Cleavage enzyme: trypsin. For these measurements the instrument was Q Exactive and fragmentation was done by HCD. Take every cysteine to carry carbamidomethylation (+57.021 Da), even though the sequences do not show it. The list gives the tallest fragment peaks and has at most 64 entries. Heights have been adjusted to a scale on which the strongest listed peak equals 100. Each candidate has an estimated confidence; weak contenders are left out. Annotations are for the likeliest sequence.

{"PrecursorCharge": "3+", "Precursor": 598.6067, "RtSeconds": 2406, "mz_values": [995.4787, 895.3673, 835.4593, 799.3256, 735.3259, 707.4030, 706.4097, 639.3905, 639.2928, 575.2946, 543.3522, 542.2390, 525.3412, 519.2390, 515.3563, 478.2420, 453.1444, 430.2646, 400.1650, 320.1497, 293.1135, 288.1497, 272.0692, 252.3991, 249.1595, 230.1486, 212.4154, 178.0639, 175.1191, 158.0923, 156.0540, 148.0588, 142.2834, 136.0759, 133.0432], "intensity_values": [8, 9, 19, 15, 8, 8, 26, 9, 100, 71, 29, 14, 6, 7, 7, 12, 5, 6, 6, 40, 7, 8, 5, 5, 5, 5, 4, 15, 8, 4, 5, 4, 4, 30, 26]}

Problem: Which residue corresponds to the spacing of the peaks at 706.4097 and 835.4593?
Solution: Delta = 129.0496; match: glutamate (E) (residue mass 129.0426).

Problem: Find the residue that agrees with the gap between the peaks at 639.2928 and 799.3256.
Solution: For a gap of 160.0328, the match is cysteine (C) with carbamidomethylation, with residue mass 160.0306.

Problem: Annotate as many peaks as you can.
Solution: 639.2928 (y5), 575.2946 (y5-CH4SO), 320.1497 (y5^2), 136.0759 (Imm-Y), 543.3522 (b5), 133.0432 (Imm-C(cam)), 706.4097 (b6), 835.4593 (b7), 799.3256 (y6), 542.2390 (y4), 478.2420 (y4-CH4SO), 995.4787 (b8), 175.1191 (y1), 735.3259 (y6-CH4SO), 288.1497 (y5-CH4SO^2), 293.1135 (internal YE), 515.3563 (a5), 525.3412 (b5-H2O), 400.1650 (y6^2), 430.2646 (b4), 453.1444 (internal YEC), 230.1486 (b2), 158.0923 (y1-NH3)

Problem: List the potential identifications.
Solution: KTTVLYECCPGYM(+15.99)R
Estimated probability: 99%

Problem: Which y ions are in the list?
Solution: y1, y4, y5 and y6.

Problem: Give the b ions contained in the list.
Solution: b2, b4, b5, b6, b7 and b8.